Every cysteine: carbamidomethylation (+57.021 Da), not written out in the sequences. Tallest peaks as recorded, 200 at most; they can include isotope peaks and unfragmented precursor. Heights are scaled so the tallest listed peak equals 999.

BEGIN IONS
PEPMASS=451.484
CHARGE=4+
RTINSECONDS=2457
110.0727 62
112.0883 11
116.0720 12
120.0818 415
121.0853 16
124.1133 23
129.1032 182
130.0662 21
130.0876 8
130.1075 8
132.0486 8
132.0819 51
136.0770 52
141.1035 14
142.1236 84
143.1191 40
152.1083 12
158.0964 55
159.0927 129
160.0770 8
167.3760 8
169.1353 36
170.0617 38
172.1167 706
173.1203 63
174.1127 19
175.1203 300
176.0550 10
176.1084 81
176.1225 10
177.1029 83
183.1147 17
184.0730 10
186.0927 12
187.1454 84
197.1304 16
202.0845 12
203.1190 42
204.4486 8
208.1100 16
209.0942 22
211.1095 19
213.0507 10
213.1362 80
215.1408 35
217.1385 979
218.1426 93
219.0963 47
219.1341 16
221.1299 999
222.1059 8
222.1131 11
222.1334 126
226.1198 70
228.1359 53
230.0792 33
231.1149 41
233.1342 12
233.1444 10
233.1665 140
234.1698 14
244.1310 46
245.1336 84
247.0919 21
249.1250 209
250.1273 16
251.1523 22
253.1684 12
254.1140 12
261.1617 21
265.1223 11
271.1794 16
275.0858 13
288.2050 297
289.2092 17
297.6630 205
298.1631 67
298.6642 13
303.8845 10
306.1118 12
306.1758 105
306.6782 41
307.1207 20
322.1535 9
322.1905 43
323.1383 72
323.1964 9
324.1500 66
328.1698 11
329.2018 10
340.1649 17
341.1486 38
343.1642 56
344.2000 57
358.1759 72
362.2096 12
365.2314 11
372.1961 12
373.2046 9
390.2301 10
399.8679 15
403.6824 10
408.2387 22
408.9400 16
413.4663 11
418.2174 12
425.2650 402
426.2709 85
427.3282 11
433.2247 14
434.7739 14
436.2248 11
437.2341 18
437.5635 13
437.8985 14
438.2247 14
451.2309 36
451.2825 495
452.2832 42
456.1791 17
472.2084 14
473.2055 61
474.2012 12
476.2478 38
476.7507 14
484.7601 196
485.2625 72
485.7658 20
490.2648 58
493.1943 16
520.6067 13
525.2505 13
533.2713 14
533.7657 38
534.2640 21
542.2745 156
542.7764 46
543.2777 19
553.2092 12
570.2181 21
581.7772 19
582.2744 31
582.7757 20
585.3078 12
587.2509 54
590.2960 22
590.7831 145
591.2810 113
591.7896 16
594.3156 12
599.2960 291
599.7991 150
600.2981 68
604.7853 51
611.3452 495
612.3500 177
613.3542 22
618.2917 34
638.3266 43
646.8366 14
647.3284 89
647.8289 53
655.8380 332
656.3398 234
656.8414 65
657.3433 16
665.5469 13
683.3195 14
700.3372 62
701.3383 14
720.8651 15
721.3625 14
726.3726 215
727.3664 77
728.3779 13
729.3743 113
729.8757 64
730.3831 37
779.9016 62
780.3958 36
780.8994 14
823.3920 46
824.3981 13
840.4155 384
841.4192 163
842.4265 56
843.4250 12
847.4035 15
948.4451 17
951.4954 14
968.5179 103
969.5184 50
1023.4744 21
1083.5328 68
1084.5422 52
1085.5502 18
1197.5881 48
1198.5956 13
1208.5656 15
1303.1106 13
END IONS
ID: MITFLNDKNDWHLR
Confidence: secure, 99%
Elemental formula: C81H123N23O22S; Monoisotopic mass: 1801.8934 Da; Intensity explained: 73%; Stretches of unproven order: M1-I2
Annotation: 110.0727 [H immonium] | 112.0883 [R-NH3 immonium] | 120.0818 [F immonium] | 121.0853 [F immonium iso1] | 159.0927 [W immonium] | 175.1203 [y1] | 176.1225 [y1 iso1] | 187.1454 [IT-CO internal] | 197.1304 [IT-H2O internal] | 202.0845 [ND-CO internal] | 213.1362 [y3^2] | 215.1408 [IT internal] | 217.1385 [a2] | 218.1426 [a2 iso1] | 221.1299 [TF-CO internal] | 222.1334 [TF-CO internal iso1] | 228.1359 [LN internal] | 230.0792 [ND internal] | 231.1149 [TF-H2O internal] | 233.1665 [FL-CO internal] | 234.1698 [FL-CO internal iso1] | 244.1310 [DK internal] | 245.1336 [b2] | 249.1250 [TF internal] | 250.1273 [TF internal iso1] | 251.1523 [HL internal] | 261.1617 [FL internal] | 271.1794 [y2-NH3] | 288.2050 [y2] | 289.2092 [y2 iso1] | 297.6630 [y4-NH3^2] | 298.1631 [y4-NH3^2 iso1] | 298.6642 [y4-NH3^2 iso2] | 306.1758 [y4^2] | 306.6782 [y4^2 iso1] | 324.1500 [WH internal] | 328.1698 [b3-H2O] | 343.1642 [LND internal] | 344.2000 [ITF-H2O internal] | 358.1759 [NDK internal] | 362.2096 [ITF internal] | 399.8679 [y9^3] | 408.2387 [y3-NH3] | 425.2650 [y3] | 426.2709 [y3 iso1] | 437.2341 [WHL internal] | 473.2055 [DKND internal] | 476.2478 [y7-NH3^2] | 476.7507 [y7-NH3^2 iso1] | 484.7601 [y7^2] | 485.2625 [y7^2 iso1] | 485.7658 [y7^2 iso2] | 533.2713 [y8-H2O^2] | 533.7657 [y8-NH3^2] | 534.2640 [y8-NH3^2 iso1] | 542.2745 [y8^2] | 542.7764 [y8^2 iso1] | 543.2777 [y8^2 iso2] | 590.2960 [y9-H2O^2] | 590.7831 [y9-NH3^2] | 591.2810 [y9-NH3^2 iso1] | 594.3156 [y4-NH3] | 599.2960 [y9^2] | 599.7991 [y9^2 iso1] | 600.2981 [y9^2 iso2] | 611.3452 [y4] | 612.3500 [y4 iso1] | 613.3542 [y4 iso2] | 646.8366 [y10-H2O^2] | 647.3284 [y10-NH3^2] | 647.8289 [y10-NH3^2 iso1] | 655.8380 [y10^2] | 656.3398 [y10^2 iso1] | 656.8414 [y10^2 iso2] | 657.3433 [y10^2 iso3] | 720.8651 [y11-NH3^2] | 721.3625 [y11-NH3^2 iso1] | 726.3726 [y5] | 729.3743 [y11^2] | 729.8757 [y11^2 iso1] | 730.3831 [y11^2 iso2] | 779.9016 [y12^2] | 823.3920 [y6-NH3] | 824.3981 [y6-NH3 iso1] | 840.4155 [y6] | 841.4192 [y6 iso1] | 842.4265 [y6 iso2] | 843.4250 [y6 iso3] | 951.4954 [y7-NH3] | 968.5179 [y7] | 969.5184 [y7 iso1] | 1083.5328 [y8] | 1084.5422 [y8 iso1] | 1085.5502 [y8 iso2] | 1197.5881 [y9] | 1198.5956 [y9 iso1]

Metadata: This one is from Homo sapiens. The technique used to fragment the peptides was HCD.